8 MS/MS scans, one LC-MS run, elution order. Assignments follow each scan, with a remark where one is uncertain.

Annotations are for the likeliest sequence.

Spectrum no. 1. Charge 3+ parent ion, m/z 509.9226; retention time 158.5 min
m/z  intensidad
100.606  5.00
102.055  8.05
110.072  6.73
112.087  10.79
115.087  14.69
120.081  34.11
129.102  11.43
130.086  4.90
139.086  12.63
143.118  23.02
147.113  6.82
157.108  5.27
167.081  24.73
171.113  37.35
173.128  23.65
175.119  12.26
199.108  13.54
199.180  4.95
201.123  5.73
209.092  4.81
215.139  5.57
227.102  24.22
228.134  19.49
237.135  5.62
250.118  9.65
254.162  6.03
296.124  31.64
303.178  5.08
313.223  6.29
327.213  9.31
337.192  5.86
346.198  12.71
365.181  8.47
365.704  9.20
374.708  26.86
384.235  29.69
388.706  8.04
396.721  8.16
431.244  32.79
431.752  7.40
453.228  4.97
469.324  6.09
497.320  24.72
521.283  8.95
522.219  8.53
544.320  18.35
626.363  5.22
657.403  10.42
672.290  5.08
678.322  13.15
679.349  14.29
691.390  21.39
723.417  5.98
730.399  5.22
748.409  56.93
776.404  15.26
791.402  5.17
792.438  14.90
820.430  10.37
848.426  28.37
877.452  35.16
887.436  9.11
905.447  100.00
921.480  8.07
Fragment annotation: 175.119 is y1 +R | 303.178 is y2 +Q | 544.320 is y4 +IQ | 657.403 is y5 +L | 157.108 is y1-H2O | 102.055 is imm(E) | 112.087 is imm(R-NH3) | 120.081 is imm(F)
Sequence: TKST(+79.97)PFELIQQR
Probability correct: 0.60
Could also be: TKS(+79.97)TPFELIQQR (0.25); T(+79.97)KSTPFELIQQR (0.05)

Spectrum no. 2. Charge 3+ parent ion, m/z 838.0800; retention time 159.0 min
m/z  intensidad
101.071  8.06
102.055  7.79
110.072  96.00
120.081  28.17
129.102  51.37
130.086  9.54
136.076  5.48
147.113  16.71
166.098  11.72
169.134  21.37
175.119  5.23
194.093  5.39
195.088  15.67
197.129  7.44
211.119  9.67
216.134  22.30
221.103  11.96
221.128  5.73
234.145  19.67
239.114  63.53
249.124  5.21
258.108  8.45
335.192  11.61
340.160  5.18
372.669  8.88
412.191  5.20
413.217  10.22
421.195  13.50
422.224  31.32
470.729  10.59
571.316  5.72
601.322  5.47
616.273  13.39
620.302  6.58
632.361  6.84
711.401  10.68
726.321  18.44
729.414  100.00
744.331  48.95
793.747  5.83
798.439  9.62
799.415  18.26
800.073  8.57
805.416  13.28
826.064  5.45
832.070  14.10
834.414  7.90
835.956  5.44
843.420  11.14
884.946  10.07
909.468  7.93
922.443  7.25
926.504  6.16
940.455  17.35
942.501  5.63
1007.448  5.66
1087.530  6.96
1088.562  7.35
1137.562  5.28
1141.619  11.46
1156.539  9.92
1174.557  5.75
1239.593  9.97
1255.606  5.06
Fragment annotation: 147.113 is y1 +K | 234.145 is y2 +S | 335.192 is y3 +T | 422.224 is y4 +S | 632.361 is y6 +PI | 729.414 is y7 +P | 1239.593 is y11 | 620.302 is y11 2+ | 884.946 is y16 2+ | 1137.562 is y20 2+ | 239.114 is b2 +HT | 340.160 is b3 +T | 616.273 is b5 +FE | 744.331 is b6 +Q | 372.669 is b6 2+ | 421.195 is b7 2+ +P | 940.455 is b8 +V | 470.729 is b8 2+ | 1087.530 is b9 +F | 1174.557 is b10 +S | 129.102 is y1-H2O | 130.086 is y1-NH3 | 216.134 is y2-H2O | 711.401 is y7-H2O | 798.439 is y8-H3PO4 | 1007.448 is y9-NH3 | 1141.619 is y11-H3PO4 | 571.316 is y11-H3PO4 2+ | 835.956 is y16-H3PO4 2+ | 1088.562 is y20-H3PO4 2+ | 221.103 is b2-H2O | 726.321 is b6-H2O | 412.191 is b7-H2O 2+ | 922.443 is b8-H2O | 1156.539 is b10-H2O | 1255.606 is b11-H2O | 843.420 is b15-H3PO4 2+ | 211.119 is a2 | 805.416 is precursor-H3PO4 3+ | 832.070 is precursor-H2O 3+ | 169.134 is PV-CO internal | 197.129 is PV internal | 221.128 is TF-CO internal | 249.124 is TF internal | 258.108 is EQ internal | 101.071 is imm(Q) | 102.055 is imm(E) | 110.072 is imm(H) | 120.081 is imm(F)
Sequence: HTTFEQPVFSVSKQS(+79.97)PPISTSK
Probability correct: 0.98
Explained intensity: 87%

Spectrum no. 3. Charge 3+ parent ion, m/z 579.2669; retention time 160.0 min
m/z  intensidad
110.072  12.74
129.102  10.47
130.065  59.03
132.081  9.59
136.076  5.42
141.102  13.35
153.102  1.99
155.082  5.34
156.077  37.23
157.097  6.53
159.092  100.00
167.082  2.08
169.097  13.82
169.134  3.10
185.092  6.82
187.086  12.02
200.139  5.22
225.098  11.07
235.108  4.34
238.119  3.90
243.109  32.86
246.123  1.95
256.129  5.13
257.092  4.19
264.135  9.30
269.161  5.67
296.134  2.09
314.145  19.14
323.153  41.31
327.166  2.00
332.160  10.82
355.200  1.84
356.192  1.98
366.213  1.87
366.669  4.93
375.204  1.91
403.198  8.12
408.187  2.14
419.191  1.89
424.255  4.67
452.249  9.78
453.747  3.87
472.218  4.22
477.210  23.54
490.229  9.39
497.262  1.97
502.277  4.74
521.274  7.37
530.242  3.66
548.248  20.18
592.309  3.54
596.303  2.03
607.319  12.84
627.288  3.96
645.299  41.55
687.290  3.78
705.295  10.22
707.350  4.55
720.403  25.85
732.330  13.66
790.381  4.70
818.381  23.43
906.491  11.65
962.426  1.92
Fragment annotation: 156.077 is y1 +H | 243.109 is y2 +S | 314.145 is y3 +A | 477.210 is y4 +Y | 548.248 is y5 +A | 645.299 is y6 +P | 323.153 is y6 2+ | 732.330 is y7 +S | 366.669 is y7 2+ | 200.139 is b2 +KA | 705.295 is b7 | 818.381 is b8 +L | 225.098 is y2-H2O | 296.134 is y3-H2O | 627.288 is y6-H2O | 269.161 is b3-H3PO4 | 366.213 is b4-H3PO4 | 607.319 is b7-H3PO4 | 687.290 is b7-H2O | 720.403 is b8-H3PO4 | 906.491 is b9-H3PO4 | 453.747 is b9-H3PO4 2+ | 497.262 is b10-H3PO4 2+ | 790.381 is a8 | 141.102 is PA-CO internal | 157.097 is PS-CO internal | 167.082 is PS-H2O internal | 169.097 is PA internal | 185.092 is PS internal | 235.108 is AY internal | 238.119 is SPA-H2O internal | 256.129 is SPA internal | 332.160 is PAY internal | 355.200 is PSGL internal | 403.198 is PAYA internal | 419.191 is SPAY internal | 452.249 is PPSGL internal | 490.229 is PAYAS internal | 110.072 is imm(H) | 136.076 is imm(Y) | 159.092 is imm(W)
Sequence: KAS(+79.97)PPSGLWSPAYASH
Probability correct: 0.95
Explained intensity: 78%

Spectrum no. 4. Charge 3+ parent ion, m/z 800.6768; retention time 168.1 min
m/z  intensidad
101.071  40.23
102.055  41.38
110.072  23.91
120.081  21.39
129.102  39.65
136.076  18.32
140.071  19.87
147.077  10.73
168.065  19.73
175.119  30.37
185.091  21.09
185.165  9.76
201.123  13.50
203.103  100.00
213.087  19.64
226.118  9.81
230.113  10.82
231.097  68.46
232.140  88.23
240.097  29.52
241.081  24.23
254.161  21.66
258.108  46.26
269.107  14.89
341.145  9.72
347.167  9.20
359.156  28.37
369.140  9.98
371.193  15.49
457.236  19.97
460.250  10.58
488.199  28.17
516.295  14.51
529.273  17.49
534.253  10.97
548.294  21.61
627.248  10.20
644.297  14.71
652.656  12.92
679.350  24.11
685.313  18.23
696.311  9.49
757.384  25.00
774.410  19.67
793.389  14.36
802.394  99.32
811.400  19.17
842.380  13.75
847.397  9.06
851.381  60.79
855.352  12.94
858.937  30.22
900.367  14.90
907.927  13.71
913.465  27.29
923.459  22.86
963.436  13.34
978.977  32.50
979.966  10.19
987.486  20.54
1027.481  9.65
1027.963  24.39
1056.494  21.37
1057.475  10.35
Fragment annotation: 175.119 is y1 +R | 232.140 is y2 +G | 347.167 is y3 +D | 460.250 is y4 +L | 627.248 is y5 +S(+79.97) | 855.352 is y7 +LD | 900.367 is y15 2+ | 231.097 is b2 +TE | 359.156 is b3 +Q | 488.199 is b4 +E | 529.273 is y5-H3PO4 | 644.297 is y6-H3PO4 | 757.384 is y7-H3PO4 | 1056.494 is y10-H3PO4 | 851.381 is y15-H3PO4 2+ | 907.927 is y16-H3PO4 2+ | 213.087 is b2-H2O | 341.145 is b3-H2O | 203.103 is a2 | 371.193 is QEL internal | 101.071 is imm(Q) | 102.055 is imm(E)
Sequence: TEQELPRPQS(+79.97)PSDLDS(+79.97)LDGR
Probability correct: 0.98
Explained intensity: 44%

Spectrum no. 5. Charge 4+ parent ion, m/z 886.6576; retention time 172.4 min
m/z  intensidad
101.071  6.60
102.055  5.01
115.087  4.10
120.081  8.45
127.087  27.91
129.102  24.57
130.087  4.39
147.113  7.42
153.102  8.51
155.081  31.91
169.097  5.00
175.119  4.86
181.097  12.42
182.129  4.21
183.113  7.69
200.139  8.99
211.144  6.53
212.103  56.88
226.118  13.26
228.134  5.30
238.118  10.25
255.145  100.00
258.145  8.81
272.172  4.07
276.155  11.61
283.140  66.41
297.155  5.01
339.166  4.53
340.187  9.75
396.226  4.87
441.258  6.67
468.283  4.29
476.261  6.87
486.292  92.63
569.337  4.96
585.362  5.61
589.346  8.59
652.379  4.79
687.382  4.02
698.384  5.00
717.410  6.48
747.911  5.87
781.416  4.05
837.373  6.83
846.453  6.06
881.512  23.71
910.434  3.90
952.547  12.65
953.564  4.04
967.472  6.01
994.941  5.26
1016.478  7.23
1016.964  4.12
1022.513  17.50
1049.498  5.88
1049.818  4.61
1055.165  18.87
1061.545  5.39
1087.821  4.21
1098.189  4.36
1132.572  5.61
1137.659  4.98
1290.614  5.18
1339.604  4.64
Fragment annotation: 147.113 is y1 +K | 276.155 is y2 +E | 486.292 is y4 +PL | 585.362 is y5 +V | 881.512 is y8 +PQA | 441.258 is y8 2+ | 952.547 is y9 +A | 1137.659 is y11 +GK | 569.337 is y11 2+ | 698.384 is y13 2+ +EE | 747.911 is y14 2+ +V | 1087.821 is y30 3+ | 155.081 is b2 +GP | 212.103 is b3 +G | 283.140 is b4 +A | 129.102 is y1-H2O | 130.087 is y1-NH3 | 258.145 is y2-H2O | 468.283 is y4-H2O | 1016.964 is y19-NH3 2+ | 127.087 is a2 | 255.145 is a4 | 169.097 is AP internal | 200.139 is KA internal | 211.144 is PL internal | 226.118 is PQ internal | 297.155 is APQ internal | 340.187 is PLE internal | 396.226 is PQAV internal | 476.261 is PGLAH internal | 589.346 is PGLAHL internal | 101.071 is imm(Q) | 102.055 is imm(E)
Sequence: GPGAPGLAHLQES(+79.97)QAGS(+79.97)DTDVEEGKAPQAVPLEK
Probability correct: 0.45
Could also be: GPGAPGLAHLQESQAGS(+79.97)DT(+79.97)DVEEGKAPQAVPLEK (0.25); GPGAPGLAHLQES(+79.97)QAGSDT(+79.97)DVEEGKAPQAVPLEK (0.15)

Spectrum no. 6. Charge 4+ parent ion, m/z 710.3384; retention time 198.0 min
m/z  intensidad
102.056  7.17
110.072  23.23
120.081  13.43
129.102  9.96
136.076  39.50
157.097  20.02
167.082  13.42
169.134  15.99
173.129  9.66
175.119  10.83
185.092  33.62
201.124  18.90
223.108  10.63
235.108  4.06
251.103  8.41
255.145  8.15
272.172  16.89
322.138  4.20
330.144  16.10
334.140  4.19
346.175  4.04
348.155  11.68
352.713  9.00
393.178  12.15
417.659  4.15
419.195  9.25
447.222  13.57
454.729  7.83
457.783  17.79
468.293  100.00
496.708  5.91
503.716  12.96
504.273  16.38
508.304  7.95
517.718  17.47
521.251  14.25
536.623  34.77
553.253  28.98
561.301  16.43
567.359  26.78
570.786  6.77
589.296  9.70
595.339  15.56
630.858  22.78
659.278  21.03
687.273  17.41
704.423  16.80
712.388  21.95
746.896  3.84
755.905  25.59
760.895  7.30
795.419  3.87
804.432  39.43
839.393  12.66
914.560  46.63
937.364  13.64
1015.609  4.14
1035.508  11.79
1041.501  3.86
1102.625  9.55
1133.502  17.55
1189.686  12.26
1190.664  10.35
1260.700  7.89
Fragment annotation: 175.119 is y1 +R | 272.172 is y2 +P | 468.293 is y4 +PV | 567.359 is y5 +V | 704.423 is y6 +H | 352.713 is y6 2+ | 914.560 is y8 +PL | 457.783 is y8 2+ | 1015.609 is y9 +T | 508.304 is y9 2+ | 595.339 is y11 2+ +SS | 1260.700 is y12 +A | 630.858 is y12 2+ | 712.388 is y13 2+ +Y | 755.905 is y14 2+ +S | 504.273 is y14 3+ | 804.432 is y15 2+ +P | 536.623 is y15 3+ | 201.124 is b2 +IS | 255.145 is y2-NH3 | 746.896 is y14-H2O 2+ | 795.419 is y15-H2O 2+ | 1041.501 is y19-H2O 2+ | 346.175 is b3-H2O | 447.222 is b4-H3PO4 | 937.364 is b8-H3PO4 | 1133.502 is b10-H3PO4 | 173.129 is a2 | 157.097 is PS-CO internal | 167.082 is PS-H2O internal | 185.092 is PS internal | 223.108 is SY-CO internal | 235.108 is YA internal | 251.103 is SY internal | 322.138 is SYA internal | 330.144 is PSY-H2O internal | 348.155 is PSY internal | 419.195 is PSYA internal | 687.273 is PPES(+79.97)PV internal | 102.056 is imm(E) | 110.072 is imm(H) | 136.076 is imm(Y)
Sequence: ISYT(+79.97)PPES(+79.97)PVPSYASSTPLHVPVPR
Probability correct: 0.95
Explained intensity: 74%

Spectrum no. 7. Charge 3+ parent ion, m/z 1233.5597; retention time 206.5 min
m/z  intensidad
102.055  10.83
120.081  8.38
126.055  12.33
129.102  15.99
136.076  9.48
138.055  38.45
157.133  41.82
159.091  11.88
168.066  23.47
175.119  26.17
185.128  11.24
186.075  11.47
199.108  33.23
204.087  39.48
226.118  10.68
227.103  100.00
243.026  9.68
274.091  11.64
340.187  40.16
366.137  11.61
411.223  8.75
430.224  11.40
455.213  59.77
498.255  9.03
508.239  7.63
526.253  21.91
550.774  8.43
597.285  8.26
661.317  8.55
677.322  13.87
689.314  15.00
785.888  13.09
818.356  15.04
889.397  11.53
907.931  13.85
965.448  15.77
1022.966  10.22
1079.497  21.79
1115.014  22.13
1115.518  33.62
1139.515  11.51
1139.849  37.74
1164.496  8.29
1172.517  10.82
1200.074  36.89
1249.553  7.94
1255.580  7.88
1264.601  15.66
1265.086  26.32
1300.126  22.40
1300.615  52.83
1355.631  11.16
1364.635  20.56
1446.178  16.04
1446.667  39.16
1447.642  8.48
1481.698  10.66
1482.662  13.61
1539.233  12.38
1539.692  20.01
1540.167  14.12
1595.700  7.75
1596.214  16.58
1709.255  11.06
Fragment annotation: 175.119 is y1 +R | 430.224 is y7 2+ | 1709.255 is y30 2+ | 185.128 is b2 +AI | 411.223 is b4 +PE | 550.774 is y10-H3PO4 2+ | 785.888 is y14-H3PO4 2+ | 907.931 is y16-H3PO4 2+ | 965.448 is y17-H3PO4 2+ | 1022.966 is y18-H3PO4 2+ | 1079.497 is y19-H3PO4 2+ | 1115.014 is y20-H3PO4 2+ | 1200.074 is y22-H3PO4 2+ | 1264.601 is y23-H3PO4 2+ | 1300.126 is y24-H3PO4 2+ | 1364.635 is y25-H3PO4 2+ | 1446.178 is y26-H3PO4 2+ | 1481.698 is y27-H3PO4 2+ | 157.133 is a2 | 340.187 is IPE internal | 455.213 is PELD internal | 526.253 is PELDA internal | 689.314 is PELDAY internal | 102.055 is imm(E) | 136.076 is imm(Y) | 1115.518 is y20-H3PO4 2+ iso1 | 1446.667 is y26-H3PO4 2+ iso1
Sequence: AIPELDAYEAEGLALDDEDVEELTAS(+79.97)QREAAER
Probability correct: 0.60
Could also be: AIPELDAYEAEGLALDDEDVEELT(+79.97)ASQREAAER (0.40)

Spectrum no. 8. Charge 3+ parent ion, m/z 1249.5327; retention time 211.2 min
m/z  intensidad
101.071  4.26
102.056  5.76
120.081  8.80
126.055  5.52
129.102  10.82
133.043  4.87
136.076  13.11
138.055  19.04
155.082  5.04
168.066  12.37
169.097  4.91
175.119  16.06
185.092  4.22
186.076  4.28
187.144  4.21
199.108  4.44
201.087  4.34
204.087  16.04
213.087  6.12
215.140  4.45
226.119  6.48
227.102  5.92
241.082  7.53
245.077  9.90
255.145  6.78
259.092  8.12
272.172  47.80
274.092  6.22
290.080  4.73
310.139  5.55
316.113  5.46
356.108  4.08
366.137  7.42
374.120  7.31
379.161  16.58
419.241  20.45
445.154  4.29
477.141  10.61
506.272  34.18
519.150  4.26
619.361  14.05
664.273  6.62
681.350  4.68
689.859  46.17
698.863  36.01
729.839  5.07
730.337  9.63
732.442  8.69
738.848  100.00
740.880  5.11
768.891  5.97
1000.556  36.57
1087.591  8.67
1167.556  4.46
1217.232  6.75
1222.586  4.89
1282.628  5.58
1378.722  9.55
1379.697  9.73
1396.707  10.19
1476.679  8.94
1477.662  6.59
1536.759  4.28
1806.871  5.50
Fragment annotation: 175.119 is y1 +R | 272.172 is y2 +P | 419.241 is y3 +F | 506.272 is y4 +S | 619.361 is y5 +L | 732.442 is y6 +L | 1000.556 is y9 +PGN | 1167.556 is y10 +S(+79.97) | 1476.679 is y13 +PPD | 738.848 is y13 2+ | 201.087 is b2 +AE | 316.113 is b3 +D | 445.154 is b4 +E | 255.145 is y2-NH3 | 1378.722 is y13-H3PO4 | 689.859 is y13-H3PO4 2+ | 729.839 is y13-H2O 2+ | 730.337 is y13-NH3 2+ | 768.891 is y15-H3PO4 2+ | 155.082 is PG internal | 185.092 is PD-CO internal | 199.108 is TP internal | 213.087 is PD internal | 241.082 is EE-H2O internal | 245.077 is ED internal | 259.092 is EE internal | 290.080 is EC(+57.02) internal | 310.139 is PPD internal | 356.108 is EDE-H2O internal | 374.120 is EDE internal | 477.141 is PPDS(+79.97) internal | 519.150 is C(+57.02)END internal | 102.056 is imm(E) | 120.081 is imm(F) | 133.043 is imm(C(cam)) | 136.076 is imm(Y)
Sequence: AEDEEC(+57.02)ENDGVGGNLLC(+57.02)SYGTPPDS(+79.97)PGNLLSFPR
Probability correct: 0.85
Explained intensity: 67%

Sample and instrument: Species: Homo sapiens. Sample conditions: health: multiple myeloma; strain: MM.1S; extract: phosphopeptide enrichment (Fe3+-IMAC). Peptides were generated by digestion with trypsin. Data were collected with HCD fragmentation on Q Exactive Plus.